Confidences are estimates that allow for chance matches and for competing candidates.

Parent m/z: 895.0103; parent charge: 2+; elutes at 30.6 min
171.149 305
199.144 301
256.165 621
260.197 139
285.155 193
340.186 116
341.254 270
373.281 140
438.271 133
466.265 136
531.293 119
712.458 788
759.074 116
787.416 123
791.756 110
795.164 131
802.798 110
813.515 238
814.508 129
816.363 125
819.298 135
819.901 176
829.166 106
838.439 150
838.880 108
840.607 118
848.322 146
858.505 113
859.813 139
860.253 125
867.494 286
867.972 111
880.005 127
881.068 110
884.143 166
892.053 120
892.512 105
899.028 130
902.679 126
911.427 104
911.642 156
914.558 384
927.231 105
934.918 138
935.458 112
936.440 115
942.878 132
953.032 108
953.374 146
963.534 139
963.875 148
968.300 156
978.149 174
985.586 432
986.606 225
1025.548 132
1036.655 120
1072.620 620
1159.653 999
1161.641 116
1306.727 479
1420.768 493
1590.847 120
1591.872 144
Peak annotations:
1159.653  y11
712.458  y6
256.165  b3
1072.620  y10
1420.768  y13
1306.727  y12
985.586  y9
914.558  y8
171.149  a2
199.144  b2
813.515  y7
285.155  int. GLN
373.281  y3
260.197  y2
466.265  b5-NH3
787.416  y15-NH3²⁺
340.186  int. PEL
ID: VVGLNFSSATTPELLLK (prob. 99%)
Backbone bonds with an ion: 12 of 16; Measured neutral mass: 1788.006 Da; Order taken from the database: P12-L14, L16-K17

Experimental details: Sample organism: Homo sapiens. Conditions of this sample: run type: fraction series; strain: HEK293; material: cells; fraction: 14. Fragmentation: HCD.